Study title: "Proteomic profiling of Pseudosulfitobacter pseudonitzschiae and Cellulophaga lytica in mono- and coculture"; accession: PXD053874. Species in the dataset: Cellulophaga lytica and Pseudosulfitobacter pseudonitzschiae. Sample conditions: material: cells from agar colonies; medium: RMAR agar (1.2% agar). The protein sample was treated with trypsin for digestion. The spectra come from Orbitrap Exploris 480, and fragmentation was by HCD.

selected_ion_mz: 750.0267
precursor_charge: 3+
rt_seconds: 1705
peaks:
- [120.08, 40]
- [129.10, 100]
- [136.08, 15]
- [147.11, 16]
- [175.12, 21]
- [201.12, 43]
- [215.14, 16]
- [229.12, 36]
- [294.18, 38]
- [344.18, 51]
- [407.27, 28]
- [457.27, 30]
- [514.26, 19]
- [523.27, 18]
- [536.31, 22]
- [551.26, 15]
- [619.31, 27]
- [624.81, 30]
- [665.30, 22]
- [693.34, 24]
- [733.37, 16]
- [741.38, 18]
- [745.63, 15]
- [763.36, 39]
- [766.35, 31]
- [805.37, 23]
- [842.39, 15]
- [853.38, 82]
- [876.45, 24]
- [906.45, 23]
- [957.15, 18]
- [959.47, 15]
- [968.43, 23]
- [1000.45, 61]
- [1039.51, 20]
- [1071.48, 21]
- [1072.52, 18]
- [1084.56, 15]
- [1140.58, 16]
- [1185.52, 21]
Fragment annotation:
mz,ion
175.12,y1 +R
551.26,y4 +FND
665.30,y5 +N
766.35,y6 +T
853.38,y7 +S
1000.45,y8 +F
1071.48,y9 +A
1185.52,y10 +N
229.12,b2 +DL
624.81,b11++
523.27,b9-H2O++
201.12,a2
120.08,immonium F
136.08,immonium Y
Peptide matches:
#1 DLVKYNQTTNAFSTNFNDR, 0.99
Mods: none; Formula: C97H146N28O34; Calculated mass: 2247.0556 Da; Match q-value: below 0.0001; Protein match: Putative membrane protein (Celly_3118, F0RDY0); Precursor neutral mass: 2247.058 Da